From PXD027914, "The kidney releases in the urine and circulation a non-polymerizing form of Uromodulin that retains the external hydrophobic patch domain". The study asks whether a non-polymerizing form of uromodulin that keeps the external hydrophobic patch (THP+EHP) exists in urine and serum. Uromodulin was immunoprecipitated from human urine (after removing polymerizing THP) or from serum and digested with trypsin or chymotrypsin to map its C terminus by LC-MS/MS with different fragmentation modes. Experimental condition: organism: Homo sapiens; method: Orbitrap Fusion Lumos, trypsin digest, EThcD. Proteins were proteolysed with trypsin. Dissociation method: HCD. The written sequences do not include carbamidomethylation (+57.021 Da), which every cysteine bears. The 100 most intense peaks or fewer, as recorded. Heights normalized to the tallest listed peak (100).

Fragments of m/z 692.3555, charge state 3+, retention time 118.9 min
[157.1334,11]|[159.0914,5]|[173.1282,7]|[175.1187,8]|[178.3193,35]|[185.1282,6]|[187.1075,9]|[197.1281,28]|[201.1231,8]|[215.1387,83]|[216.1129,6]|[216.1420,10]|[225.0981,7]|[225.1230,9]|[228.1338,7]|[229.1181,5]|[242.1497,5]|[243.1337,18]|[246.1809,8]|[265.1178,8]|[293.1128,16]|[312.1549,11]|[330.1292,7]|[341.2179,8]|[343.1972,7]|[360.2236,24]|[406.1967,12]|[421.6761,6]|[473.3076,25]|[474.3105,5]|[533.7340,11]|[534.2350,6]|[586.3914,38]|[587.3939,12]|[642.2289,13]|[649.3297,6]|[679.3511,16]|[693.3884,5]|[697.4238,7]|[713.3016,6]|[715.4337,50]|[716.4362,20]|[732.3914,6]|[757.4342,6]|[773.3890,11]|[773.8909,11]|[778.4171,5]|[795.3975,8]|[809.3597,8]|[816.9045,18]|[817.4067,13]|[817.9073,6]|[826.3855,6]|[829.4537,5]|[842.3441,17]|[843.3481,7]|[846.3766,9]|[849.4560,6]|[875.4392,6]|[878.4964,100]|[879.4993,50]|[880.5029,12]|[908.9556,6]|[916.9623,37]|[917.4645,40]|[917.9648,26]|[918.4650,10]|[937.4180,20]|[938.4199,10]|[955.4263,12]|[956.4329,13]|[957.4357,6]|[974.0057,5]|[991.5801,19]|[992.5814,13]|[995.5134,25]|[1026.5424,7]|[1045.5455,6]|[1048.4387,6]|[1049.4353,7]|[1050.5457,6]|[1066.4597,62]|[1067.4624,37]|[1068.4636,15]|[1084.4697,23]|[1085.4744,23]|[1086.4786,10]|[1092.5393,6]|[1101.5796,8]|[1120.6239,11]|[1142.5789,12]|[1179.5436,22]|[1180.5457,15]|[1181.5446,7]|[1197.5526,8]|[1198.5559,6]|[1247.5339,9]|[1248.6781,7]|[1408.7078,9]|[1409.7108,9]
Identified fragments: 878.4964 (y(7)+), 215.1387 (a(2)+), 1066.4597 (b(9)-H2O+), 879.4993 (y(7)+ isotope), 715.4337 (y(6)+), 917.4645 (y(15)++ isotope), 586.3914 (y(5)+), 916.9623 (y(15)++), 1067.4624 (b(9)-H2O+ isotope), 917.9648 (y(15)++ 2nd isotope), 473.3076 (y(4)+), 360.2236 (y(3)+), 1085.4744 (b(9)+ isotope), 1084.4697 (b(9)+), 1179.5436 (b(10)-H2O+), 937.4180 (b(8)-H2O+), 716.4362 (y(6)+ isotope), 991.5801 (y(8)+), 816.9045 (y(13)++), 243.1337 (b(2)+), 293.1128 (internal-YE), 1068.4636 (b(9)-H2O+ 2nd isotope), 1180.5457 (b(10)-H2O+ isotope), 817.4067 (y(13)++ isotope), 992.5814 (y(8)+ isotope), 956.4329 (b(8)+ isotope), 955.4263 (b(8)+), 880.5029 (y(7)+ 2nd isotope), 406.1967 (internal-EIY), 587.3939 (y(5)+ isotope), 773.3890 (y(12)++), 1120.6239 (y(9)+), 312.1549 (b(3)-H2O+), 533.7340 (b(9)-H2O++), 773.8909 (y(12)++ isotope), 918.4650 (y(15)++ 3rd isotope), 938.4199 (b(8)-H2O+ isotope), 216.1420 (a(2)+ isotope), 1086.4786 (b(9)+ 2nd isotope), 1408.7078 (y(11)+), 1409.7108 (y(11)+ isotope), 225.1230 (b(2)-H2O+), 246.1809 (y(2)+), 265.1178 (internal-YE-CO), 341.2179 (internal-LLN), 201.1231 (internal-IS), 1197.5526 (b(10)+), 809.3597 (b(7)-H2O+), 228.1338 (internal-LN), 343.1972 (y(3)-NH3+), 697.4238 (y(6)-H2O+), 173.1282 (internal-IS-CO), 1248.6781 (y(10)+), 1181.5446 (b(10)-H2O+ 2nd isotope), 225.0981 (internal-SH), 649.3297 (b(6)-H2O+), 534.2350 (b(9)-H2O++ isotope), 817.9073 (y(13)++ 2nd isotope), 957.4357 (b(8)+ 2nd isotope), 1198.5559 (b(10)+ isotope), 474.3105 (y(4)+ isotope)
Proposed sequence: EISLSHCQEIYELLNVK - 99%
Formula: C91H147N23O30S
Precursor mass error: +2.0 ppm
Share of listed intensity explained: 76%
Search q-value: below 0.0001
Observed mass: 2074.045 Da
Stretches of unproven order: E1-I2, S3-L4, V16-K17